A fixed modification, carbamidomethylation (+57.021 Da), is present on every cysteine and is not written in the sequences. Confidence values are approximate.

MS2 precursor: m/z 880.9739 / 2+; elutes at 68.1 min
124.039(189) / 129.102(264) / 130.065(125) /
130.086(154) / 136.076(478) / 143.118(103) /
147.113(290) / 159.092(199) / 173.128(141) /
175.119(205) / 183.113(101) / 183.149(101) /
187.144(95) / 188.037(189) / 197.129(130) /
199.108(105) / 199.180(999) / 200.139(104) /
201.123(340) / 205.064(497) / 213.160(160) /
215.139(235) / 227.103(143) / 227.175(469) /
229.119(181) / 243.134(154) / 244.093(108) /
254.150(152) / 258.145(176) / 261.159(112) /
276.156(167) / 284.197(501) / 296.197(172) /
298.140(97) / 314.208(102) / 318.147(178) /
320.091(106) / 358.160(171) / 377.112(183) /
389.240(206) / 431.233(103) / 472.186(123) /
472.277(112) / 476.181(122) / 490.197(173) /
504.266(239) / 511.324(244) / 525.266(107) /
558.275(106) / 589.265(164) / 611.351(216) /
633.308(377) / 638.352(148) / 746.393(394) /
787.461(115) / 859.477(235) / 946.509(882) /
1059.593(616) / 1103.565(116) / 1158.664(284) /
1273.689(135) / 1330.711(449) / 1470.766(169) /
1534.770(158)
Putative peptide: ILGM[+15.9949]GDVLSLIEDLEK - near certain
PTMs: oxidation on M4
Elemental formula: C77H133N17O27S
Intensity explained: 71%
Bond coverage: 14 of 15
Residues the ladder does not order: none
Marked peaks:
y1	147.11
y2	276.16
y3	389.24
y4	504.27
y5	633.31
y6	746.39
y7	859.48
y8	946.51
y9	1059.59
y10	1158.66
y11	1273.69
y12	1330.71
y14	1534.77
b2	227.18
b3	284.20
b4	431.23
y1-H2O	129.10
y1-NH3	130.09
y2-H2O	258.15
y14-CH4SO	1470.77
b7-CH4SO	638.35
a2	199.18
int(LS-CO)	173.13
int(LS-H2O)	183.11
int(LS)	201.12
int(GM[+15.9949])	205.06
int(VL)	213.16
int(IE-CO)	215.14
int(DL)	229.12
int(IE)	243.13
int(LSL-H2O)	296.20
int(LSL)	314.21
int(LGM[+15.9949])	318.15
int(M[+15.9949]GD)	320.09
int(IED)	358.16
int(GM[+15.9949]GD)	377.11

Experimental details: The biological source of the sample is Aliivibrio salmonicida LFI1238. Recorded for this sample: strain: LFI1238; medium: minimal medium with 1% beta-chitin as sole carbon source; time: mid-exponential phase. Proteolysis was carried out with trypsin. The mass spectrometer used was Q Exactive, with HCD as the fragmentation method.